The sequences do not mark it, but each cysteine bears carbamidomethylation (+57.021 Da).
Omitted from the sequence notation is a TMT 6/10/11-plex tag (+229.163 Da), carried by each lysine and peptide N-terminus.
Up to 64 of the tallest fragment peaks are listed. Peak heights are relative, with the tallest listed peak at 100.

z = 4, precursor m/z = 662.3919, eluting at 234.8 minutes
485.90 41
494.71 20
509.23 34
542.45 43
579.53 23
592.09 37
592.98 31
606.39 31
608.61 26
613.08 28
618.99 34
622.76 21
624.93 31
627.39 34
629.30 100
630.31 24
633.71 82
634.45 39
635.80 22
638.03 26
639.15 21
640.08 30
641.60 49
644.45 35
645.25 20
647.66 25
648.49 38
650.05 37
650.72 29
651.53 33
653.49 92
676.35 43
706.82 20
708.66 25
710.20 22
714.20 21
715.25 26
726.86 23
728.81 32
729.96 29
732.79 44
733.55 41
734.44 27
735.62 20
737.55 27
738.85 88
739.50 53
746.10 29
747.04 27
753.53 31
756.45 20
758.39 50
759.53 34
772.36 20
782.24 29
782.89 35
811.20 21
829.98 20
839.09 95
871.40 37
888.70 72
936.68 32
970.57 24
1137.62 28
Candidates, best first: {"LLGNMIVIVLGHHLGKEFTP": "99%"}
Modified residues: only the fixed ones
Molecular formula: C118[13C]8H206N28[15N]2O29S
Calculated mass: 2645.5497 Da
Precursor mass error: -4.2 ppm
Bond coverage: 8 of 19
Order taken from the database: L1-N4, G11-H12, H13-P20
Interpreted peaks: 579.53 = y8^2; 627.39 = b4; 648.49 = b10^2; 676.35 = y10^2; 732.79 = y11^2; 758.39 = b5; 782.89 = y12^2; 839.09 = y13^2; 871.40 = b6; 888.70 = y14^2; 970.57 = b7

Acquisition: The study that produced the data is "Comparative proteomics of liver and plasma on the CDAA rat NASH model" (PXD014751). This one is from Rattus norvegicus. Conditions of this sample: strain: Han Wistar (RjHan:WI); time: 12 weeks on diet; diet: CDAA and CSAA animals mixed in one TMT plex. Proteins were cut into peptides with trypsin. The spectra come from Orbitrap Fusion Lumos, and fragmentation was by CID. Expect fragment mass errors of up to 0.5 m/z.